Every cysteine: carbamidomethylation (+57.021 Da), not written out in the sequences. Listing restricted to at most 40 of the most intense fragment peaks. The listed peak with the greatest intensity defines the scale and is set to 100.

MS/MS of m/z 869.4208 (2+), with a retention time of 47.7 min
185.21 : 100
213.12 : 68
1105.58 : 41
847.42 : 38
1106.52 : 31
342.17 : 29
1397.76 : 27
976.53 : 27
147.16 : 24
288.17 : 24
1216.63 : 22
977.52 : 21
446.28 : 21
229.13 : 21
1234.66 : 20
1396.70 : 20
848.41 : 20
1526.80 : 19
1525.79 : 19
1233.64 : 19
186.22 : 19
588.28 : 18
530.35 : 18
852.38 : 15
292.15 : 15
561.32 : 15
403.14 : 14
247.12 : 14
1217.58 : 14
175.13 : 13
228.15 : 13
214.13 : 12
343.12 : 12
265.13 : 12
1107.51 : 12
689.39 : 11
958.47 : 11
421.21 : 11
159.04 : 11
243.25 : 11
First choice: LVEYQEEGTQDWIK
Probability correct: 99%
Other contenders: -
Mods: none; Chemical formula: C78H116N18O27; Precursor error: +0.8 ppm; Explained intensity: 67%; Bonds covered: 10 of 13; Cleavage: one end was not made by the enzyme; Residues the ladder does not order: L1-V2, G8-T9, W12-I13
Peak annotations:
185.21 : 100 = a2
213.12 : 68 = b2
1105.58 : 41 = y9
847.42 : 38 = y7
1106.52 : 31 = y9 iso1
342.17 : 29 = b3
1397.76 : 27 = ?
976.53 : 27 = y8
147.16 : 24 = y1
288.17 : 24 = ?
1216.63 : 22 = y10-NH3
977.52 : 21 = y8 iso1
446.28 : 21 = y3
229.13 : 21 = ?
1234.66 : 20 = ?
1396.70 : 20 = y11
848.41 : 20 = y7 iso1
1526.80 : 19 = y12 iso1
1525.79 : 19 = y12
1233.64 : 19 = y10
186.22 : 19 = ?
588.28 : 18 = ?
530.35 : 18 = ?
852.38 : 15 = ?
292.15 : 15 = ?
561.32 : 15 = y4
403.14 : 14 = ?
247.12 : 14 = ?
1217.58 : 14 = y10-NH3 iso1
175.13 : 13 = ?
228.15 : 13 = ?
214.13 : 12 = ?
343.12 : 12 = ?
265.13 : 12 = ?
1107.51 : 12 = ?
689.39 : 11 = y5
958.47 : 11 = y8-H2O
421.21 : 11 = ?
159.04 : 11 = imm(W)
243.25 : 11 = y2-NH3

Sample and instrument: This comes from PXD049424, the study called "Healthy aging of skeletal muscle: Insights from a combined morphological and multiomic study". Species: Homo sapiens. Sample conditions: material: skeletal muscle biopsy; clinical group: healthy (no neuromuscular disorder); extract: whole tissue protein lysate, tryptic digest. Enzyme used for proteolysis: trypsin. MS/MS on Orbitrap Fusion Lumos, fragmentation by HCD. Fragment m/z values are accurate only to about 0.5.